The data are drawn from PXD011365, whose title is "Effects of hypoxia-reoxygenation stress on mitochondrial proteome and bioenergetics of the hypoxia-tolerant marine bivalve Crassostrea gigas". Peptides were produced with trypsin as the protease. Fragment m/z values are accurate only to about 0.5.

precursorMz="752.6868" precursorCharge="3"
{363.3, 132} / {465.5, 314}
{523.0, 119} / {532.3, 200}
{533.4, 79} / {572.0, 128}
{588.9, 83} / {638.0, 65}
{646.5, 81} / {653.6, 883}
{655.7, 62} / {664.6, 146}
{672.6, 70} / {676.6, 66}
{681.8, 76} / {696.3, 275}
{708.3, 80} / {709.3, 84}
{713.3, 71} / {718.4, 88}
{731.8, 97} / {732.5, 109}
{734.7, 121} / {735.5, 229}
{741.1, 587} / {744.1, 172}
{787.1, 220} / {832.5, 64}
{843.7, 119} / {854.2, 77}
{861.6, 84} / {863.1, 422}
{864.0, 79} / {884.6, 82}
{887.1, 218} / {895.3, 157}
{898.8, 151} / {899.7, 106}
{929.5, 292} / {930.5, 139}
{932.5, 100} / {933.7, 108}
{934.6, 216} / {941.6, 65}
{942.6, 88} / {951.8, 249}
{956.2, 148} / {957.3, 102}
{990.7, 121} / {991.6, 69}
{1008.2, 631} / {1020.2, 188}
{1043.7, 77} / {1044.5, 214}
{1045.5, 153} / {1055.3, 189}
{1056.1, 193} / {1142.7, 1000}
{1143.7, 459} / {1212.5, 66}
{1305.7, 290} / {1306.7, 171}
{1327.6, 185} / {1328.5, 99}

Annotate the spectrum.
- y4, 532.3
- y5 +W, 718.4
- y6 +N, 832.5
- y7 +P, 929.5
- y7++, 465.5
- y8 +D, 1044.5
- y8++, 523.0
- y10++ +TE, 638.0
- y11++ +S, 681.8
- b8, 895.3
- b11 +STE, 1212.5
- b12 +D, 1327.6
- b12++, 664.6
- b15++ +PNW, 863.1
- b16++ +W, 956.2
- b17++ +Q, 1020.2
- b18++ +A, 1055.3
- y7 isotope, 930.5
- y8 isotope, 1045.5
- b12 isotope, 1328.5

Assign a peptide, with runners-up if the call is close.
DGDILHIMSTEDPNWWQAK
Reliability: 0.99
Not ruled out: none in contention